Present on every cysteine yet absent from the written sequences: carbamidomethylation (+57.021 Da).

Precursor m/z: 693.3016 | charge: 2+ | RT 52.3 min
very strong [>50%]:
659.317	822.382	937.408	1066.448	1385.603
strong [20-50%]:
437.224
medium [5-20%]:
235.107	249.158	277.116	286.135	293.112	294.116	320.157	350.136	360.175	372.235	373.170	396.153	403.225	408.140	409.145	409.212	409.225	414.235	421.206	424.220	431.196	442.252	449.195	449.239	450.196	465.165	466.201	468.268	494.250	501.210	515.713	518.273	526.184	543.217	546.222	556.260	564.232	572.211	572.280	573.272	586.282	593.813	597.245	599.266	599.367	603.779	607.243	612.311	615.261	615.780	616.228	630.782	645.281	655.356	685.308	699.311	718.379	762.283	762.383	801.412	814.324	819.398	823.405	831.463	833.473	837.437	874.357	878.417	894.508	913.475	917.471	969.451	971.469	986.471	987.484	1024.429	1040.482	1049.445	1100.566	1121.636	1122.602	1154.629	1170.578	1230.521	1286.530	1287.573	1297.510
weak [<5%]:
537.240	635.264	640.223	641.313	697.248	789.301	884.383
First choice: VGYEDYSYFSR (99%)
PTMs: none | Molecular formula: C64H84N14O21 | Neutral mass: 1384.589 Da | Stretches of unproven order: F9-R11
Interpreted peaks: {"b(3)": 320.157, "int GYE": 350.136, "int YED": 408.140, "y(3)": 409.225, "a(4)": 421.206, "b(4)-18": 431.196, "b(4)": 449.195, "int GYED": 465.165, "b(5)-18": 546.222, "b(5)": 564.232, "y(4)": 572.280, "y(9)^2+": 615.261, "y(10)-17^2+": 635.264, "y(5)-18": 641.313, "y(5)": 659.317, "b(7)": 814.324, "y(6)": 822.382, "y(7)": 937.408, "y(8)": 1066.448, "y(10)": 1286.530, "precursor": 1385.603}

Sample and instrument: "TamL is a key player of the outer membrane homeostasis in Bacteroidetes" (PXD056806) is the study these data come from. Taxon: Flavobacterium johnsoniae. Recorded for this sample: medium: CYE medium. Proteolysis was carried out with trypsin. Measured on timsTOF Pro.